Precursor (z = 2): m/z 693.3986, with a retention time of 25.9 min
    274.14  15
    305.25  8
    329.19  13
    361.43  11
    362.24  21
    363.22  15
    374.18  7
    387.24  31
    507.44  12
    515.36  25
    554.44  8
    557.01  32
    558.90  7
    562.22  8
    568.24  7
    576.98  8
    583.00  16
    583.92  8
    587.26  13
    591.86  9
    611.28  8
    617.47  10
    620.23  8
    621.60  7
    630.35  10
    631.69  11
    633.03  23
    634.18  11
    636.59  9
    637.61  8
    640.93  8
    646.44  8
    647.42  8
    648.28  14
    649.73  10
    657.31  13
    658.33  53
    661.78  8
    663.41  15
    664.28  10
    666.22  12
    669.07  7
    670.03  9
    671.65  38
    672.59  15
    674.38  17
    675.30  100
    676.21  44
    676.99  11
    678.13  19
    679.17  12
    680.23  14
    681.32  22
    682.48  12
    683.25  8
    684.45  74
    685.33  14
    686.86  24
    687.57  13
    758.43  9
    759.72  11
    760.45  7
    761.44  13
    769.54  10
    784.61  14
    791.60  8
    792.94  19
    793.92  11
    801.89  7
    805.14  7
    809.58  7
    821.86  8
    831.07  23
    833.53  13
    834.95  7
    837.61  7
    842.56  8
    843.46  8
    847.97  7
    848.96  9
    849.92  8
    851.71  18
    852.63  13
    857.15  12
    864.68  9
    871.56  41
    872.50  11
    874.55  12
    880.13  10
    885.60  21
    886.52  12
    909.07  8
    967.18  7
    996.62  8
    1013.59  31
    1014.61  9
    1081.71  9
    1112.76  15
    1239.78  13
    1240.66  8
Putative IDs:
1. SWVQTLRPLSAK (confident, 99%)
Error: -0.0 ppm; Cleavages seen: 8 of 11; Neutral mass: 1384.783 Da
Peak annotations:
305.25	y3
515.36	y5
671.65	y6
784.61	y7
885.60	y8
1013.59	y9
507.44	y9^2
1112.76	y10
557.01	y10^2
274.14	b2
871.56	b7
1081.71	b9
1239.78	b11
996.62	y9-NH3
640.93	y11-H2O^2
684.45	p-H2O^2
672.59	y6 iso1
872.50	b7 iso1
886.52	y8 iso1
1014.61	y9 iso1
1240.66	b11 iso1

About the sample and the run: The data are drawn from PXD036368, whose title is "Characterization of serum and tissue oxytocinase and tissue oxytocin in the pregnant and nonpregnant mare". Taxon: Equus caballus. Proteolysis: trypsin. The instrument used was Orbitrap Fusion. Fragment tolerance: 0.5 m/z.